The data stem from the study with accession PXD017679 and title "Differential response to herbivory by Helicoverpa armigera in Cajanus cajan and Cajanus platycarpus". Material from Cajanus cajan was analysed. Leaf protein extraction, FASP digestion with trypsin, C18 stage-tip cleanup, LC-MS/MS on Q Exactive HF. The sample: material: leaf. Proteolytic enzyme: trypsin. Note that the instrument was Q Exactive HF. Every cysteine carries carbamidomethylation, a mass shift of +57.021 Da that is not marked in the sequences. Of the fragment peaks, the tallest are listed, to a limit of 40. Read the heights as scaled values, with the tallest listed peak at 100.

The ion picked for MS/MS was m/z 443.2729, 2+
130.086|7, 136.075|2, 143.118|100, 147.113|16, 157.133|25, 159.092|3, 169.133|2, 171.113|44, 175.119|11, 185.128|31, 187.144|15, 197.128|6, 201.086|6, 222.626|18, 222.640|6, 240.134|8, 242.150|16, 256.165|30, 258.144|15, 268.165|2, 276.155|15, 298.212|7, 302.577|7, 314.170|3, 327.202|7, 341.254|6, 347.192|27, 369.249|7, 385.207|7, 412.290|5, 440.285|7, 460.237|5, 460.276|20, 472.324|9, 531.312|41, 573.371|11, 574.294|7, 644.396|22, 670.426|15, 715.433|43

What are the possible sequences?
GLALALAEK (confident)

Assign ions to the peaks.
[(130.086, "y1-NH3"), (143.118, "a2"), (147.113, "y1"), (157.133, "LA-CO internal"), (171.113, "b2"), (185.128, "LA internal"), (201.086, "AE internal"), (242.150, "b3"), (256.165, "ALA internal"), (258.144, "y2-H2O"), (276.155, "y2"), (298.212, "LAL internal"), (314.170, "LAE internal"), (347.192, "y3"), (369.249, "LALA internal"), (385.207, "ALAE internal"), (460.276, "y4"), (531.312, "y5"), (644.396, "y6"), (715.433, "y7")]

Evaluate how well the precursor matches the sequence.
The calculated m/z comes out at 443.2738, for an error of -2.1 ppm.

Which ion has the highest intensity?
The annotation at m/z 143.118 is a2, which stands for the first 2 residues (GL), charge 1+, minus CO.

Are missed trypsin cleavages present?
None were missed.